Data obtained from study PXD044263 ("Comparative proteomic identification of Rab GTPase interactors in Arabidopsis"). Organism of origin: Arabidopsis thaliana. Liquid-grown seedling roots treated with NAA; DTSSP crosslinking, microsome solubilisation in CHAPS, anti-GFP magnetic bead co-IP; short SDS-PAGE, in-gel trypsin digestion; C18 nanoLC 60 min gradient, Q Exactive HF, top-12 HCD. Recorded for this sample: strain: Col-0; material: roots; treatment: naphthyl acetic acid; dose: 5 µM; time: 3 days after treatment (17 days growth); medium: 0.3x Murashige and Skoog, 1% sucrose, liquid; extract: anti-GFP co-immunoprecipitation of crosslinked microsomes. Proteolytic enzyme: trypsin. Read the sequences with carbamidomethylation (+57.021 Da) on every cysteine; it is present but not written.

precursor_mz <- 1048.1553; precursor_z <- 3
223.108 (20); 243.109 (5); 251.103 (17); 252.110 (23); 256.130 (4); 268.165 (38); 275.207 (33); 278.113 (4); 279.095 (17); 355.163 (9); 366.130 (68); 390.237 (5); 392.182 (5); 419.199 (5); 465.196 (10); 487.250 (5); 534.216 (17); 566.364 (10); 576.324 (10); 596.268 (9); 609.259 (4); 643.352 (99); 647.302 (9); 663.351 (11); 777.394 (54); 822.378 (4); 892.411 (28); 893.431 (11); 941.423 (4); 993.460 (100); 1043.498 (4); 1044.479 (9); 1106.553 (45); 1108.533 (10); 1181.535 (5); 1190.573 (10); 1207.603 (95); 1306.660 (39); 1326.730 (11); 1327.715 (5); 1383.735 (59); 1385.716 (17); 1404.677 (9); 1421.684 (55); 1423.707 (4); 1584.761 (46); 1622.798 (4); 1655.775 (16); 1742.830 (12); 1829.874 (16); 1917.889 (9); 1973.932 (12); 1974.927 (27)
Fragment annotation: int. SY-CO (223.108), int. NQ (243.109), int. SY (251.103), b3-H2O (268.165), y2 (275.207), int. YN (278.113), int. SYD (366.130), y3 (390.237), int. YDI (392.182), y4 (576.324), y5 (663.351), y6 (777.394), y7 (892.411), y8 (993.460), y9 (1106.553), y21-NH3^2 (1181.535), y10-NH3 (1190.573), y10 (1207.603), y11 (1306.660), y12-NH3 (1404.677), y12 (1421.684), y13 (1584.761), y14 (1655.775), y15 (1742.830), y16 (1829.874), y18 (1973.932)
Proposed sequence: VSVSYDIYNQGSSSAYDVTLTDNSWDKK
Estimated confidence: 99%
Mods: none
Theoretical neutral mass: 3141.4415 Da
Explained intensity: 65%
Precursor neutral mass: 3141.444 Da